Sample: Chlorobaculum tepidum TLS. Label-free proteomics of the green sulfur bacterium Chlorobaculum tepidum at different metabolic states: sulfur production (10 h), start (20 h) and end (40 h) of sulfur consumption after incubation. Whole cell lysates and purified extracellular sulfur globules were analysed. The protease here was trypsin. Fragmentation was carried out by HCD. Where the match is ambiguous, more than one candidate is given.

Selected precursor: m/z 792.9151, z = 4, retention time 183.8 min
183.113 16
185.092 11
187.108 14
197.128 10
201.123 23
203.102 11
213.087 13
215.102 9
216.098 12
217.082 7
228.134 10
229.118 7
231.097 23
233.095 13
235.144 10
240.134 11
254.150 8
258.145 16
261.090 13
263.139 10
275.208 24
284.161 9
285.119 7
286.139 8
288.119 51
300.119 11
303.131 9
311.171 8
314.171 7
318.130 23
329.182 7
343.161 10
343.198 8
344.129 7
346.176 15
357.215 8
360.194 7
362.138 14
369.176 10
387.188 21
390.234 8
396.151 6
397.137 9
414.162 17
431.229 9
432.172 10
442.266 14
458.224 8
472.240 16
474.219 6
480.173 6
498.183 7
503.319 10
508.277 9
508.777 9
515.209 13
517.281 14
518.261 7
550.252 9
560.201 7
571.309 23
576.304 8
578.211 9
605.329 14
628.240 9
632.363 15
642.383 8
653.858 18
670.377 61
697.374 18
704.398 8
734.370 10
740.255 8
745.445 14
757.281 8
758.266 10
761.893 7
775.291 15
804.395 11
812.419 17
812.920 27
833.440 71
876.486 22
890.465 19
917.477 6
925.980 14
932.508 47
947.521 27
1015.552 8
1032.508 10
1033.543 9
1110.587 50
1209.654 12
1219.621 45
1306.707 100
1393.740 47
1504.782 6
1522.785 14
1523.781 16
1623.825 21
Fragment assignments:
- y2, 275.21
- y3, 390.23
- y4, 503.32
- y5, 632.36
- y6, 745.45
- y7, 876.49
- y8, 947.52
- y9, 1110.59
- y10, 1209.65
- y10++, 605.33
- y11, 1306.71
- y11++, 653.86
- y12, 1393.74
- y12++, 697.37
- y13, 1522.79
- y13++, 761.89
- y14, 1623.83
- y14++, 812.42
- y16++, 890.47
- y17++, 925.98
- b2, 229.12
- b3, 357.22
- b4, 472.24
- b5, 571.31
- b6, 670.38
- b7, 833.44
- b8, 932.51
- b9++, 517.28
- b11, 1219.62
- y3-NH3++, 187.11
- y13-H2O, 1504.78
- y17-NH3++, 917.48
- b9-H2O, 1015.55
- b9-H2O++, 508.28
- a2, 201.12
- a6, 642.38
- int(SP), 185.09
- int(PV), 197.13
- int(TE-CO), 203.10
- int(TE-H2O), 213.09
- int(DV), 215.10
- int(ES), 217.08
- int(VAG), 228.13
- int(TE), 231.10
- int(VY-CO), 235.14
- int(GVT-H2O), 240.13
- int(GVT), 258.15
- int(VY), 263.14
- int(SPV), 284.16
- int(ADV), 286.14
- int(TAD), 288.12
- int(TES-H2O), 300.12
- int(DVV), 314.17
- int(TES), 318.13
- int(AGVT), 329.18
- int(DVAG), 343.16
- int(KDV), 343.20
- int(PVY), 360.19
- int(VTAD), 387.19
- int(PVYA), 431.23
- int(KDVV), 442.27
- b9-H2O++ 13C, 508.78
- y14++ 13C, 812.92
- y13 13C, 1523.78
Call: DLKDVVYVTADVAGVTESPVYAMLELDKK
Est. probability: 99%
Elemental formula: C142H230N32O47S
Theoretical neutral mass: 3167.6312 Da
Bonds covered: 24 of 28
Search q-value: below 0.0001
Protein: AcrB/AcrD/AcrF family protein (CT2047, Q8KAV4)